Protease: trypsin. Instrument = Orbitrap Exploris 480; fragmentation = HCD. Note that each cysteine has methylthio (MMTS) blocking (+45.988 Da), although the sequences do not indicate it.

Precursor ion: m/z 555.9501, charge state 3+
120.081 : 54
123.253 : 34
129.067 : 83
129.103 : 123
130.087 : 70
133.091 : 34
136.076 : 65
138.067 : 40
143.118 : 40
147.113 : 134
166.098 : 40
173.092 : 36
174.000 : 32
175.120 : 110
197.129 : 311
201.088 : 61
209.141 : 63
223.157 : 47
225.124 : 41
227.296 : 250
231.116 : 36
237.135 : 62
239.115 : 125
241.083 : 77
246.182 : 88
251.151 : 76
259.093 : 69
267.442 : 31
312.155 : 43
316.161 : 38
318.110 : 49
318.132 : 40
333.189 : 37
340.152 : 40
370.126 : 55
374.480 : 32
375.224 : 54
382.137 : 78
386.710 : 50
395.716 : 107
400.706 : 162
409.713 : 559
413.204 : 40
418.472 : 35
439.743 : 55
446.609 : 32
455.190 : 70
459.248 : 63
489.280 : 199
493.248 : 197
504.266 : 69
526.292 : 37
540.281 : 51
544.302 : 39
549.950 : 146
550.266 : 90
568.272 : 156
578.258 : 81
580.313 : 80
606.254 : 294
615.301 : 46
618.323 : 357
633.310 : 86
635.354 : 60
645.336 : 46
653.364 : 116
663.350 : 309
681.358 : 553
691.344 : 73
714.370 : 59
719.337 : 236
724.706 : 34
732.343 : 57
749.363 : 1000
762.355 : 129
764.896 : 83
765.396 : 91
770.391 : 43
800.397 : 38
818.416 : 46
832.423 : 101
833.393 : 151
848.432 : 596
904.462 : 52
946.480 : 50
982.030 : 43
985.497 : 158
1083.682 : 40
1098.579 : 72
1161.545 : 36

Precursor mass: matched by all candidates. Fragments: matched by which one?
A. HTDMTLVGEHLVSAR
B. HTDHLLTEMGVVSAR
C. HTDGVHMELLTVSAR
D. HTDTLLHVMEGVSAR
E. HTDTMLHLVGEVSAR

D.

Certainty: high, 99%
Fragment annotation:
175.120 → y1
333.189 → y3
489.280 → y5
618.323 → y6
749.363 → y7
848.432 → y8
985.497 → y9
493.248 → y9++
1098.579 → y10
714.370 → y13++
764.896 → y14++
239.115 → b2
455.190 → b4
568.272 → b5
681.358 → b6
818.416 → b7
409.713 → b7++
459.248 → b8++
316.161 → y3-NH3
732.343 → y7-NH3
663.350 → b6-H2O
400.706 → b7-H2O++
540.281 → a5
653.364 → a6
549.950 → p-H2O+++
209.141 → int. HV-CO
223.157 → int. LH-CO
231.116 → int. VM
237.135 → int. HV
251.151 → int. LH
318.110 → int. MEG
318.132 → int. TDT
765.396 → y14++ isotope